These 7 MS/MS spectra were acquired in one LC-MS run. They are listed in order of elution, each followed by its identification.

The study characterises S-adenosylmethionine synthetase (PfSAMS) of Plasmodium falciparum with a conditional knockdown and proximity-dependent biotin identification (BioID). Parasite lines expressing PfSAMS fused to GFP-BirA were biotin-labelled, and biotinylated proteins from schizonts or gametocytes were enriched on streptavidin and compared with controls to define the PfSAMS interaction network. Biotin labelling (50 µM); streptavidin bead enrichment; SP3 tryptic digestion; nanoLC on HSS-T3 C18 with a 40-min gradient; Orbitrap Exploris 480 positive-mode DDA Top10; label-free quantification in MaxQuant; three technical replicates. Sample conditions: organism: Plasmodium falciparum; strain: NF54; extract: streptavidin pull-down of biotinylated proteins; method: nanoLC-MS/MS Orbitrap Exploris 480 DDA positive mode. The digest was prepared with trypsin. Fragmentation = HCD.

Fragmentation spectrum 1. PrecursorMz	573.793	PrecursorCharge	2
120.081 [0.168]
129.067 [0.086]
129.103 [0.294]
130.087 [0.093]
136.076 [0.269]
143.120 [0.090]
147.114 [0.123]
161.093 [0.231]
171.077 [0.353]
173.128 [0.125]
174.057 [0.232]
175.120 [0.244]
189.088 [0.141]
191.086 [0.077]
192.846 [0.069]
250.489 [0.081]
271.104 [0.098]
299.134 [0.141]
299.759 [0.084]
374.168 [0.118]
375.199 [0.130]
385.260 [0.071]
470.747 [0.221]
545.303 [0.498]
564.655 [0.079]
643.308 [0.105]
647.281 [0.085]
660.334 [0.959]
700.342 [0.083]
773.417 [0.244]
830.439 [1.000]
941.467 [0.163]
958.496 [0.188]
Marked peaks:
y1 175.12
y3 375.20
y5 545.30
y6 660.33
y7 773.42
y8 830.44
y9 958.50
b2 189.09
b4 374.17
y6-NH3 643.31
y9-NH3 941.47
y9-H2O++ 470.75
b2-H2O 171.08
b3-H2O 299.13
a2 161.09
Sequences that fit:
* STQGLDGLAER, probability 99%
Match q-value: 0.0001

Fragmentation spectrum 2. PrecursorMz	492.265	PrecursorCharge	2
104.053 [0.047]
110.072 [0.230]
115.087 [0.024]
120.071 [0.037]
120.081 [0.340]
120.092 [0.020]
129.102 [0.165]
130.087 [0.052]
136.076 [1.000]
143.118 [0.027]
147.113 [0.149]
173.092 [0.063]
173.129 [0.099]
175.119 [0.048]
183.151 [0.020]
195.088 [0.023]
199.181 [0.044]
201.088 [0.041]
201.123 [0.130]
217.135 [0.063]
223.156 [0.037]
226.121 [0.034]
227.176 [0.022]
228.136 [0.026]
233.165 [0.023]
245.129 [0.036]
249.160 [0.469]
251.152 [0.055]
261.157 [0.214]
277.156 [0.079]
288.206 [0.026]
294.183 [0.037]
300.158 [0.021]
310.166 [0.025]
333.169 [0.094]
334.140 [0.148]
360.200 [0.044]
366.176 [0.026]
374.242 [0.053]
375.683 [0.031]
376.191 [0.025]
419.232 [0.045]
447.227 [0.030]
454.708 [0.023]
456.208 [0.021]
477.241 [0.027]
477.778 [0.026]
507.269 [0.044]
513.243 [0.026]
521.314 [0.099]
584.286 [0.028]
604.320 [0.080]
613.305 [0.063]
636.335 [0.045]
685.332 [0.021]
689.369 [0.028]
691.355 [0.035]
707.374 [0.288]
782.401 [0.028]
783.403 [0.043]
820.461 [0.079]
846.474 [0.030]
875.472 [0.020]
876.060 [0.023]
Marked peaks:
y1 147.11
y2 261.16
y3 374.24
y4 521.31
y5 636.34
y6 707.37
y7 820.46
b2 277.16
y1-H2O 129.10
y1-NH3 130.09
y6-H2O 689.37
a2 249.16
IN internal 228.14
LAD internal 300.16
ADF internal 334.14
DFI internal 376.19
LADF internal 447.23
immonium F 120.08
immonium Y 136.08
Sequences that fit:
* YLADFINK, probability 99%
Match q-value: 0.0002

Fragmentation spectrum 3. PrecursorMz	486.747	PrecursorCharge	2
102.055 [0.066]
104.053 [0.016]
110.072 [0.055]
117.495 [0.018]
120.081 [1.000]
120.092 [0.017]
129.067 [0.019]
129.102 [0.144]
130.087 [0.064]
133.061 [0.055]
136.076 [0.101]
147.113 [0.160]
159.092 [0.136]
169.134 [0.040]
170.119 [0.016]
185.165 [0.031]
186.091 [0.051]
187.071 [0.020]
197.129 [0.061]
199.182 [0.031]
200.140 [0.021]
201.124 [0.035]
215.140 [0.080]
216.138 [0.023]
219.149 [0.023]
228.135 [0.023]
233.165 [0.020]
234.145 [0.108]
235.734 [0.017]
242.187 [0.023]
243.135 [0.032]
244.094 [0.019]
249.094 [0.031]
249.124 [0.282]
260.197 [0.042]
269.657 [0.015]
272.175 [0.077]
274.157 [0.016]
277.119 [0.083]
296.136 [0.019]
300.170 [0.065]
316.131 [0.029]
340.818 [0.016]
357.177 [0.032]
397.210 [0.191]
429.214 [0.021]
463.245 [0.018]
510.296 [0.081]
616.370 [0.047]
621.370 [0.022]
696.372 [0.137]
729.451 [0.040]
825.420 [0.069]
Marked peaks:
y1 147.11
y2 234.15
y3 397.21
y4 510.30
y5 696.37
y6 825.42
b2 277.12
y1-H2O 129.10
y1-NH3 130.09
y2-H2O 216.14
a2 249.12
WL-CO internal 272.18
WL internal 300.17
EW internal 316.13
EWL internal 429.21
immonium E 102.06
immonium F 120.08
immonium Y 136.08
immonium W 159.09
Sequences that fit:
* FEWLYSK, probability 99%
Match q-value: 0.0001

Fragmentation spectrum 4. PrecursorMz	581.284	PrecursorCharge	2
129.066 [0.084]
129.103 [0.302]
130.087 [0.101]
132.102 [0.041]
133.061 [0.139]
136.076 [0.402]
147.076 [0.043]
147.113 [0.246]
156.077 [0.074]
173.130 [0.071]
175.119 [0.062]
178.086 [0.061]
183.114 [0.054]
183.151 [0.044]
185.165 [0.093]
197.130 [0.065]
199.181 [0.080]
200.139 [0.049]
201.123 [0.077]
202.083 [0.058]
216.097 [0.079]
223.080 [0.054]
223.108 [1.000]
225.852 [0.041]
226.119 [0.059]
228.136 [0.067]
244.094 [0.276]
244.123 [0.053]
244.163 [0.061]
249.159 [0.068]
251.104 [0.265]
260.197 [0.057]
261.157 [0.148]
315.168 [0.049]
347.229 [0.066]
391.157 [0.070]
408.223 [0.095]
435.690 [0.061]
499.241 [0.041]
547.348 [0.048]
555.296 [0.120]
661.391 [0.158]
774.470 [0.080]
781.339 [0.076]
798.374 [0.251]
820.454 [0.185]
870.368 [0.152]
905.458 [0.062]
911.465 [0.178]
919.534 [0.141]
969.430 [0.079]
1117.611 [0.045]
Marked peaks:
y1 147.11
y2 261.16
y3 408.22
y4 555.30
y6 798.37
y7 911.47
b2 251.10
y1-H2O 129.10
y1-NH3 130.09
a2 223.11
IN-CO internal 200.14
NE-CO internal 216.10
IN internal 228.14
NE internal 244.09
immonium Y 136.08
Sequences that fit:
* SYINEFFNK, probability 99%
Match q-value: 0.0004

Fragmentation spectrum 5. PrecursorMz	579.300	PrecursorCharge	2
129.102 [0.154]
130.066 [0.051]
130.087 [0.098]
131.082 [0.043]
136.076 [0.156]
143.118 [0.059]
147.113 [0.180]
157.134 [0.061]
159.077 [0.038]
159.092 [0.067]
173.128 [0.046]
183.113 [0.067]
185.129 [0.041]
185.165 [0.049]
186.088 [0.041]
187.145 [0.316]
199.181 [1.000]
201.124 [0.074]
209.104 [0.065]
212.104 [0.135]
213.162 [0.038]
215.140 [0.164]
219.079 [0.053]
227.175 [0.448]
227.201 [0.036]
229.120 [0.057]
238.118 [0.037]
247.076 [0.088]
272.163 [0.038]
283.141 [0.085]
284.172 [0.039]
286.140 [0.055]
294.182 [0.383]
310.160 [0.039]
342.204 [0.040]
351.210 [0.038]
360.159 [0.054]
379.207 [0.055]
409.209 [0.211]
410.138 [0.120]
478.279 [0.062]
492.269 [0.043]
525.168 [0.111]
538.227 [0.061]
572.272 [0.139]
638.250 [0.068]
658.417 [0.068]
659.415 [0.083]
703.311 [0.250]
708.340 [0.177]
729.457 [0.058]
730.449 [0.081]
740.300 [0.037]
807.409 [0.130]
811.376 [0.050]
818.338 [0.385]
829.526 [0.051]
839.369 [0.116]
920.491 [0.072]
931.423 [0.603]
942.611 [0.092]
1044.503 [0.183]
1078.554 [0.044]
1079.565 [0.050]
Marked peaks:
y1 147.11
y2 294.18
y3 409.21
y4 572.27
y5 703.31
y6 818.34
y7 931.42
y8 1044.50
b2 227.18
y1-H2O 129.10
y1-NH3 130.09
a2 199.18
ID-CO internal 201.12
DM-CO internal 219.08
ID internal 229.12
DM internal 247.08
LID internal 342.20
IDM internal 360.16
DMY internal 410.14
DMYD internal 525.17
immonium Y 136.08
Sequences that fit:
* ILIDMYDFK, probability 99%
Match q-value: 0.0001

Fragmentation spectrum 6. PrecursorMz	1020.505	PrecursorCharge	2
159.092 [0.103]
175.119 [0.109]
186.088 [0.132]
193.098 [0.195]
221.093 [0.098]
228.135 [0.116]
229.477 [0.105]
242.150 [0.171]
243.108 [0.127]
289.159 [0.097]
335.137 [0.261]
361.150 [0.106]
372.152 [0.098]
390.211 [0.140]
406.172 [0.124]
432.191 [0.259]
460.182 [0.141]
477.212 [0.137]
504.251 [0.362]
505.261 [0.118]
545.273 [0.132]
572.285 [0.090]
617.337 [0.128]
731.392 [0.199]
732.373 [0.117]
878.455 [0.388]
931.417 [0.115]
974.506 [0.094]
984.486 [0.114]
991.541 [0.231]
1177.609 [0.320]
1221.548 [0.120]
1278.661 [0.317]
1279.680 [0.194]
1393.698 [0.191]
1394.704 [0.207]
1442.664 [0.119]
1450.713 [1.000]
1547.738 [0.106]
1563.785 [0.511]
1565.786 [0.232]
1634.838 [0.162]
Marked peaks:
y1 175.12
y2 289.16
y3 390.21
y4 504.25
y5 617.34
y6 731.39
y7 878.46
y8 991.54
y9 1177.61
y10 1278.66
y11 1393.70
y12 1450.71
y13 1563.79
y14 1634.84
b2 221.09
b3 335.14
b4 406.17
b5 477.21
y8-NH3 974.51
b5-NH3 460.18
b6-H2O 572.29
a2 193.10
NA internal 186.09
NI internal 228.14
ALG internal 242.15
immonium W 159.09
y11 isotope 1394.70
Sequences that fit:
* GYNAALGDTWIFNINTNR, probability 99%
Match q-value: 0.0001

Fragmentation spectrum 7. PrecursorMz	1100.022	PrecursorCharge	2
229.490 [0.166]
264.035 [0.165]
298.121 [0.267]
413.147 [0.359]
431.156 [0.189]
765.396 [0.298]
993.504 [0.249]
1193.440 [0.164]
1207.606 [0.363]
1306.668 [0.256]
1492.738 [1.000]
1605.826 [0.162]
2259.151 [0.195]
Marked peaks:
y6 765.40
y8 993.50
y10 1207.61
y11 1306.67
y13 1492.74
y14 1605.83
b3 431.16
b2-H2O 298.12
b3-H2O 413.15
Sequences that fit:
* EWDYIGEVDVIDNLESFR, probability 90%
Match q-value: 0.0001